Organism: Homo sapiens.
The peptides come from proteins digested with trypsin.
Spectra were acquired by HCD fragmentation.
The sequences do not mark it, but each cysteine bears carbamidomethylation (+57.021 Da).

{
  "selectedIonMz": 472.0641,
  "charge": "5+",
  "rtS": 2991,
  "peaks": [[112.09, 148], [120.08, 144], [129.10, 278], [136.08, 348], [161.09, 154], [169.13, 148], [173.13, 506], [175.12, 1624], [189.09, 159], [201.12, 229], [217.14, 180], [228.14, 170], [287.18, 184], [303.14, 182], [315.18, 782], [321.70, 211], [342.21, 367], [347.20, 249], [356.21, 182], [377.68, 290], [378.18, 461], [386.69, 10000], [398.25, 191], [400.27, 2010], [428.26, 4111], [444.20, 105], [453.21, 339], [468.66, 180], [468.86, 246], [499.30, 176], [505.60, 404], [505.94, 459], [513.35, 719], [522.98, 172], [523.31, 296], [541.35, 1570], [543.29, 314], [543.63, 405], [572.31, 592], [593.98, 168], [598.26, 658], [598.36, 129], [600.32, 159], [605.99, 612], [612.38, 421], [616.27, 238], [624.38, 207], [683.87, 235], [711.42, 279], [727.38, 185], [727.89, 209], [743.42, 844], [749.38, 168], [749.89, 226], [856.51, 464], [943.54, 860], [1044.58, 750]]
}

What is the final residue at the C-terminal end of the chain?
R, arginine.

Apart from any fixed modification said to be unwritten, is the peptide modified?
Nope.

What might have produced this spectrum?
{"RASLLTSLMLVKRDYRYDR": "very high, 99%"}

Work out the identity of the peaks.
Imm-R-NH3 112.09
Imm-Y 136.08
int. TS-CO 161.09
int. SL-CO 173.13
y(1)+ 175.12
int. TS 189.09
int. SL 201.12
b(2)+ 228.14
a(3)+ 287.18
b(3)+ 315.18
b(6)++ 321.70
b(7)-H2O++ 356.21
y(5)-H2O++ 377.68
y(5)-NH3++ 378.18
y(5)++ 386.69
a(4)+ 400.27
b(4)+ 428.26
y(6)++ 444.20
y(3)+ 453.21
p-NH3^5 468.66
p-NH3^5 isotope 468.86
y(11)+++ 505.60
y(11)+++ isotope 505.94
a(5)+ 513.35
b(5)+ 541.35
y(12)+++ 543.29
y(13)+++ 572.31
int. DYRY 598.26
y(14)+++ 605.99
b(6)-H2O+ 624.38
y(10)-NH3++ 683.87
b(7)-H2O+ 711.42
y(11)-NH3++ 749.38
y(11)-NH3++ isotope 749.89
b(16)-H2O++ 943.54